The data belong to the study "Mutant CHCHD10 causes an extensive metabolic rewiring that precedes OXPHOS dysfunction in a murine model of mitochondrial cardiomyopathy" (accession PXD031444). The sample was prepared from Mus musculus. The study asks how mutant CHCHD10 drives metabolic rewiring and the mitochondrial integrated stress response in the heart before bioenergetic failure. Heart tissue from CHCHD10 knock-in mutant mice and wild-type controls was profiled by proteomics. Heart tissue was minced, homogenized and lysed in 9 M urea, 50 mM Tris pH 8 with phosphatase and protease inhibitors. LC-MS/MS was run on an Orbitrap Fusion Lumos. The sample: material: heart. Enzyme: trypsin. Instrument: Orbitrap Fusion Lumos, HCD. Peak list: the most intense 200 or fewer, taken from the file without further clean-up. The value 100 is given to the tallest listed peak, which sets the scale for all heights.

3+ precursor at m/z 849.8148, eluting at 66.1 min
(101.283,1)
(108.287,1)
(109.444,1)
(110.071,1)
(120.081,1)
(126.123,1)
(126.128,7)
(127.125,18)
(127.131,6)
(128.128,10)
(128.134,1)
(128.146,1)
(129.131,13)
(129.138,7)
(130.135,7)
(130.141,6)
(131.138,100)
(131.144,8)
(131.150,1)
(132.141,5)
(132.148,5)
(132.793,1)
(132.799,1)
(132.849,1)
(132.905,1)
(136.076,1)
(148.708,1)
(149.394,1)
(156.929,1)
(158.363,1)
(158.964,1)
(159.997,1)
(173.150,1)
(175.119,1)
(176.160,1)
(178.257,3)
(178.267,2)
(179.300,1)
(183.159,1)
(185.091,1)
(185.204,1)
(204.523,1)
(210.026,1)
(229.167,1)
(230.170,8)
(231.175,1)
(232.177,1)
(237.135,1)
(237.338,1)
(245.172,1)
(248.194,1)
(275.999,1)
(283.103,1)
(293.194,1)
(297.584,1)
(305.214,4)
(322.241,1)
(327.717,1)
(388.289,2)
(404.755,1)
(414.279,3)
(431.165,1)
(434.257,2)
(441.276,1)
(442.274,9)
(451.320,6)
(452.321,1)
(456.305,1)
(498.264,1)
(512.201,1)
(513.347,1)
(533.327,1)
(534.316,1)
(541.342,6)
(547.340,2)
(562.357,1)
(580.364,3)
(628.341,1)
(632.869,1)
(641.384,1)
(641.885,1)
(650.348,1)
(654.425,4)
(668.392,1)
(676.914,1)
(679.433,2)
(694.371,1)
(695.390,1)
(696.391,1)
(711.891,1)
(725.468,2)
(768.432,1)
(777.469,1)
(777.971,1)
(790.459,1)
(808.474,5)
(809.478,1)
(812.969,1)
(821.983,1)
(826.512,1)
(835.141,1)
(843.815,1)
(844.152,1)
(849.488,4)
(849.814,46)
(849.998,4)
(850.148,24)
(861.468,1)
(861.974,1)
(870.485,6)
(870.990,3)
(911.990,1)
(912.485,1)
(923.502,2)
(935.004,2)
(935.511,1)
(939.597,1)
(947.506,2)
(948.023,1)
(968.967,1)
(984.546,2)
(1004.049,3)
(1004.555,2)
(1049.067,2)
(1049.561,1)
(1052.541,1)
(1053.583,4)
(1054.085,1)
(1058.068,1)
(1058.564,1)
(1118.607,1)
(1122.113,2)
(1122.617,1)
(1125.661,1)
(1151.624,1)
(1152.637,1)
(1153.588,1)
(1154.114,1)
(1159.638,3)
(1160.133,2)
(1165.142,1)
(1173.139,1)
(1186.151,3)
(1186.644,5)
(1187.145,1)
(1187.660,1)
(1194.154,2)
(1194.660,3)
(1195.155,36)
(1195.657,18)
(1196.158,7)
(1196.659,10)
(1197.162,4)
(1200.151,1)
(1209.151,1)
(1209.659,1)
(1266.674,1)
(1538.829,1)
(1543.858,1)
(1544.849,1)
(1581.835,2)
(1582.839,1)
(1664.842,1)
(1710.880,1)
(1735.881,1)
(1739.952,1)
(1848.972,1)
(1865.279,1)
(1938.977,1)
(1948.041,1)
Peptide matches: {"(tmtpro)-HVLATLGERLTEDEVEK(tmtpro)": 0.99}
PTMs: a TMTpro tag on the N-terminus and a TMTpro tag on K17
Elemental formula: C99[13C]14H189N25[15N]4O36
Calculated monoisotopic mass: 2546.4201 Da
Cleavages seen: 15 of 16
Protein: Myosin light chain 3 (Myl3, P09542)
Residues: 164-180
Species: Mus musculus
Precursor neutral mass: 2546.423 Da
Fragment matches:
- immonium H, 110.071
- tag reporter, 126.123
- tag reporter, 126.128
- tag reporter, 127.125
- tag reporter, 127.131
- tag reporter, 128.128
- tag reporter, 128.134
- tag reporter, 129.131
- tag reporter, 129.138
- tag reporter, 130.135
- tag reporter, 130.141
- tag reporter, 131.138
- tag reporter, 131.144
- tag reporter, 131.150
- tag reporter, 132.141
- tag reporter, 132.148
- intact tag, 305.214
- b3 2+, 327.717
- b5-H2O 2+, 404.755
- a1, 414.279
- b1, 442.274
- y1, 451.320
- y1 isotope, 452.321
- a2, 513.347
- b2, 541.342
- y2-H2O, 562.357
- y2, 580.364
- b9-NH3 2+, 632.869
- b9 2+, 641.384
- b9 2+ isotope, 641.885
- b3, 654.425
- y3, 679.433
- y9 2+, 711.891
- b4, 725.468
- y4-H2O, 790.459
- y4, 808.474
- y4 isotope, 809.478
- b12 2+, 812.969
- b5, 826.512
- precursor-H2O 3+, 843.815
- precursor-H2O 3+ isotope, 844.152
- precursor 3+, 849.814
- precursor 3+ isotope, 850.148
- y12 2+, 861.468
- y12 2+ isotope, 861.974
- b13 2+, 870.485
- b13 2+ isotope, 870.990
- y13 2+, 911.990
- y13 2+ isotope, 912.485
- y5, 923.502
- b14 2+, 935.004
- b14 2+ isotope, 935.511
- b6, 939.597
- y14 2+, 947.506
- b15 2+, 984.546
- y15 2+, 1004.049
- y15 2+ isotope, 1004.555
- b16 2+, 1049.067
- b16 2+ isotope, 1049.561
- y6, 1052.541
- y16 2+, 1053.583
- y16 2+ isotope, 1054.085
- b8, 1125.661
- y7, 1153.588
- y8, 1266.674
- b13, 1739.952